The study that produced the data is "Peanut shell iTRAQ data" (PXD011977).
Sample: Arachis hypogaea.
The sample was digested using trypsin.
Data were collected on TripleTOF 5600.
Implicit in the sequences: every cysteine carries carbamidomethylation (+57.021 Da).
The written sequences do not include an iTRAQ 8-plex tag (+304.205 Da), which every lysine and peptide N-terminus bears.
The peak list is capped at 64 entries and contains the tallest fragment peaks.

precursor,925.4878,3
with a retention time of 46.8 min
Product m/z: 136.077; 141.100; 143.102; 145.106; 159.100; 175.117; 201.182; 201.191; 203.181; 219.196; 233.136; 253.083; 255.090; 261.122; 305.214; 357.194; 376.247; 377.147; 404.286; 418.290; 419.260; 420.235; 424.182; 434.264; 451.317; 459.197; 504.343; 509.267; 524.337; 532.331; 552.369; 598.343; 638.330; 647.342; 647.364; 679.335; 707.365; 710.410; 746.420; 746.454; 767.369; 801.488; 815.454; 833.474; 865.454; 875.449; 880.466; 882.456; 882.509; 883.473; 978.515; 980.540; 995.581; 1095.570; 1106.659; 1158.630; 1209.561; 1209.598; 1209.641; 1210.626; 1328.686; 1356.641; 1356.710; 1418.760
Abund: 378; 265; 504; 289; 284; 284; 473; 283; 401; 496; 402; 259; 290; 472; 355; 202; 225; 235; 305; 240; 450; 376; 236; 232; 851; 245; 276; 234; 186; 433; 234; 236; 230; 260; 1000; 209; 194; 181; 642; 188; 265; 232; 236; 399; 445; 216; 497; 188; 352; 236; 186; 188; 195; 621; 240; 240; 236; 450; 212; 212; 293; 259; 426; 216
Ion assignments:
451.317 → y1+ +K
552.369 → y2+ +T
995.581 → y6+
1158.630 → y7+ +Y
1418.760 → y9+ +PY
419.260 → b1+ +N
532.331 → b2+ +L
647.364 → b3+ +D
746.420 → b4+ +V
833.474 → b5+ +S
980.540 → b6+ +F
1095.570 → b7+ +D
1209.598 → b8+ +N
865.454 → y5-NH3+
815.454 → b5-H2O+
504.343 → a2+
377.147 → internal-FDN
136.077 → imm. Y
305.214 → intact tag
Match: NLDVSFDNFPYYLSENTK [very high, 99%]
Theoretical neutral mass: 2773.4060 Da | Matched intensity: 38% | Observed mass: 2773.442 Da